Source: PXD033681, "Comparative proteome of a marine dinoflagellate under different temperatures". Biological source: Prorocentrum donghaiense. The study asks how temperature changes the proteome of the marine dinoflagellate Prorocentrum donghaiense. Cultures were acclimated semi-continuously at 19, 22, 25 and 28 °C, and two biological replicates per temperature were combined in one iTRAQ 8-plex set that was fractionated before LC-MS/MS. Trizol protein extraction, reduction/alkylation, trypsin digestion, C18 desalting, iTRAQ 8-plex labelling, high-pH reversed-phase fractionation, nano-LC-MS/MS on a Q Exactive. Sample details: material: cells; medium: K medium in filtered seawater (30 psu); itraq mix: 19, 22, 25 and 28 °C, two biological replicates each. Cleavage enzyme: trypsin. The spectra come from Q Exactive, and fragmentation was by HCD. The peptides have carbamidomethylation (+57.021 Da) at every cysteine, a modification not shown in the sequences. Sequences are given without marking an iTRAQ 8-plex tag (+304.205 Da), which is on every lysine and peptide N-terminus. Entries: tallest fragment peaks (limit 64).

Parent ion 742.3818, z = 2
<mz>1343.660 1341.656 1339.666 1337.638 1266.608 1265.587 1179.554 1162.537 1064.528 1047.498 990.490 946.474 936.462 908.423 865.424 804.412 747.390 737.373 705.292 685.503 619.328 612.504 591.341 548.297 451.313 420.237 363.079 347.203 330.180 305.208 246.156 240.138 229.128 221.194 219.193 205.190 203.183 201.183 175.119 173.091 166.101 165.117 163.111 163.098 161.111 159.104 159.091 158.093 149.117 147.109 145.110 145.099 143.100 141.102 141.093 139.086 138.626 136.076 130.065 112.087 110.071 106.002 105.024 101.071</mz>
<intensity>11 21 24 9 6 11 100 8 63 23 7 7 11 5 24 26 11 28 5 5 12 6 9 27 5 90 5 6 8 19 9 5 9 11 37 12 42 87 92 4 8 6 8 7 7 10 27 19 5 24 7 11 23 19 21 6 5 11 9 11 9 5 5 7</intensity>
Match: DQAQGWFTAR (secure, 99%)
Modifications: only the fixed ones
Molecular formula: C59[13C]7H98N19[15N]O19
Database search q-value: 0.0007
Neutral mass: 1482.749 Da
Peak annotations: imm(Q) = 101.071 | imm(R-NH3) = 112.087 | y1-NH3 = 158.093 | imm(W) = 159.091 | int(TA) = 173.091 | y1 = 175.119 | y2-NH3 = 229.128 | y2 = 246.156 | y3-NH3 = 330.180 | y3 = 347.203 | b1 = 420.237 | b2 = 548.297 | a3 = 591.341 | b3 = 619.328 | y6 = 737.373 | b4 = 747.390 | b5 = 804.412 | y7 = 865.424 | y8 = 936.462 | b6 = 990.490 | y9-NH3 = 1047.498 | y9 = 1064.528